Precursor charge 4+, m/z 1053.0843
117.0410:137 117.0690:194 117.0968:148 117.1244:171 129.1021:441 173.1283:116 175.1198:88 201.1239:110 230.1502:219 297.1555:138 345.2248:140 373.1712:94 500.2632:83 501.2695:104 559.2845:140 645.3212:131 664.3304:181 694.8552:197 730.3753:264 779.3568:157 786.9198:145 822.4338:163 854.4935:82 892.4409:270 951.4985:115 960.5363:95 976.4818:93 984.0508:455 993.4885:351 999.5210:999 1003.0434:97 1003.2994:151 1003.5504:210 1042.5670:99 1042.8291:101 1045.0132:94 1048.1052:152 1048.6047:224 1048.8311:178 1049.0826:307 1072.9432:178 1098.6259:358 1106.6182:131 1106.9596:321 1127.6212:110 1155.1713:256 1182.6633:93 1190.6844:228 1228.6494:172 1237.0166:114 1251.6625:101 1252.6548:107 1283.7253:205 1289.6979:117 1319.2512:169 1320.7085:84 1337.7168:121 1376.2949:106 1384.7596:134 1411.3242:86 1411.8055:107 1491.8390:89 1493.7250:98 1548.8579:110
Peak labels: 999.5210 y9 | 984.0508 y19^2+ | 1098.6259 y21^2+ | 993.4885 b9 | 1106.9596 y32^3+ M+1 | 1049.0826 precursor-17^4+ M+1 | 892.4409 b8 | 730.3753 b14^2+ | 1155.1713 y22^2+ | 1190.6844 y23^2+ | 1048.6047 y20^2+ M+1 | 230.1502 a3 | 1283.7253 y24^2+ | 694.8552 b13^2+ | 664.3304 b6 | 1048.8311 precursor-17^4+ | 1072.9432 y31^3+ | 1228.6494 y11 | 1319.2512 y25^2+ | 822.4338 b16^2+ | 779.3568 b7 | 1048.1052 y20^2+ | 786.9198 b15^2+ | 345.2248 y3 | 297.1555 internal-PAQ | 1384.7596 y13 | 1106.6182 y32^3+ | 645.3212 b12^2+ | 173.1283 a2 | 1237.0166 y35^3+ | 201.1239 b2 | 1127.6212 y10 | 501.2695 b5 | 1251.6625 b24^2+ | 373.1712 b4 | 1182.6633 y34^3+ | 175.1198 y1 | 1411.3242 y27^2+ | 500.2632 y9^2+ | 854.4935 y16^2+
Top hit: TVGDKYDITPAQVALAWAITKGTTPIIGVTKPSQVQDAVR (high)
Calculated mass: 4208.2845 Da
Precursor error: +5.6 ppm
Share of listed intensity explained: 71%
Bonds covered: 24 of 39
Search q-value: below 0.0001
Protein: Aldo/keto reductase (Amuc_1807, B2UN14)
Observed mass: 4208.308 Da

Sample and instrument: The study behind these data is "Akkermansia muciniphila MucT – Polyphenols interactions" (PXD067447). The biological material was derived from Akkermansia muciniphila ATCC BAA-835. Sample details: strain: MucT (ATCC BAA-835); material: cells; medium: basal medium; treatment: vehicle control; time: 12 h. Protease used: trypsin. MS instrument: Orbitrap Exploris 480 | fragmentation: HCD.